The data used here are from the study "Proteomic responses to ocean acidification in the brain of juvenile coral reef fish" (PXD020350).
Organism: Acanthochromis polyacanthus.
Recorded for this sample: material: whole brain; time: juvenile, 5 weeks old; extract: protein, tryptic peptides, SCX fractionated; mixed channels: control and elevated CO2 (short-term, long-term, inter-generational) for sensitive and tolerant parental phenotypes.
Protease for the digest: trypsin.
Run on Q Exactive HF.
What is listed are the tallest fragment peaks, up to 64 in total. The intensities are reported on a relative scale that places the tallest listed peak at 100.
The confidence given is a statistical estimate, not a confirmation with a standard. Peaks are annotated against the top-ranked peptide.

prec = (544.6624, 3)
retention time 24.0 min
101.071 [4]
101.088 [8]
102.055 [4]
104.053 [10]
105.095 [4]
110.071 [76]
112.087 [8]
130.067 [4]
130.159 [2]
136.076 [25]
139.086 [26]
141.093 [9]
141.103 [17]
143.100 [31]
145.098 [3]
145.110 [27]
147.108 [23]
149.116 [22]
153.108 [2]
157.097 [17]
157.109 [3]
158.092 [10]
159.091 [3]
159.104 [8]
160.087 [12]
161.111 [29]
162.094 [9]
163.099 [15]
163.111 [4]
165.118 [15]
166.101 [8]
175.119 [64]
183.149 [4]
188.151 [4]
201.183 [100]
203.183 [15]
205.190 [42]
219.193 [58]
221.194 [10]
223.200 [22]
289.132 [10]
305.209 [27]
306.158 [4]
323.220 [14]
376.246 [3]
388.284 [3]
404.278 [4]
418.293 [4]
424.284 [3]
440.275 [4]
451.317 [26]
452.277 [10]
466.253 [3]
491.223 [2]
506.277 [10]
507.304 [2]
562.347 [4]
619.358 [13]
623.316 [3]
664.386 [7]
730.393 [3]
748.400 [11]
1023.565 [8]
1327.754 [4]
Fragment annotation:
mz,ion
175.119,y1 +R
306.158,y2 +M
506.277,y4 +SI
619.358,y5 +L
748.400,y6 +E
452.277,b1 +[iTRAQ8plex]-F
157.109,y1-H2O
158.092,y1-NH3
289.132,y2-NH3
730.393,y6-H2O
424.284,a1
102.055,Imm-E
104.053,Imm-M
112.087,Imm-R-NH3
Match: [iTRAQ8plex]-FK[iTRAQ8plex]ELSIMR (confident)
PTMs: an iTRAQ 8-plex tag on the N-terminus and an iTRAQ 8-plex tag on K2; Precursor mass error: -2.2 ppm; Backbone bonds with an ion: 6 of 7; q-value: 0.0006; Stretches of unproven order: S5-I6